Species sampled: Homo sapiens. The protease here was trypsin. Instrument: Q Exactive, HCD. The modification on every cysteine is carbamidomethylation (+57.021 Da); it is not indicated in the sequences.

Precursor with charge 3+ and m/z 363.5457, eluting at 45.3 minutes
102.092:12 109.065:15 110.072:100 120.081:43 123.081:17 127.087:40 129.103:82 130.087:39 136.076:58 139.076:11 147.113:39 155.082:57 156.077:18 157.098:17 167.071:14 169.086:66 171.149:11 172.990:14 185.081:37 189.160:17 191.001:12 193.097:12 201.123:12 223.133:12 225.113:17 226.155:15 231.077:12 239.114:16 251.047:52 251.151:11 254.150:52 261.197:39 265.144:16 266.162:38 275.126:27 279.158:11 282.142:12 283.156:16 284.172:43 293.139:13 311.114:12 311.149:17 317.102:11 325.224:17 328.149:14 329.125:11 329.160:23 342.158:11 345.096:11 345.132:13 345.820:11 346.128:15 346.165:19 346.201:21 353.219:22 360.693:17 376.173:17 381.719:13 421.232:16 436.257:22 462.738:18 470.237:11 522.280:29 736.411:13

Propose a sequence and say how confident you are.
PGVVTITHHK - 99%

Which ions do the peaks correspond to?
y1 (147.113) | y2 (284.172) | y3 (421.232) | y4 (522.280) | y6 (736.411) | b2 (155.082) | b3 (254.150) | b4 (353.219) | y1-H2O (129.103) | y1-NH3 (130.087) | y2-H2O (266.162) | b5-H2O (436.257) | a2 (127.087) | a3 (226.155) | a4 (325.224) | internal THH (376.173) | Imm-H (110.072)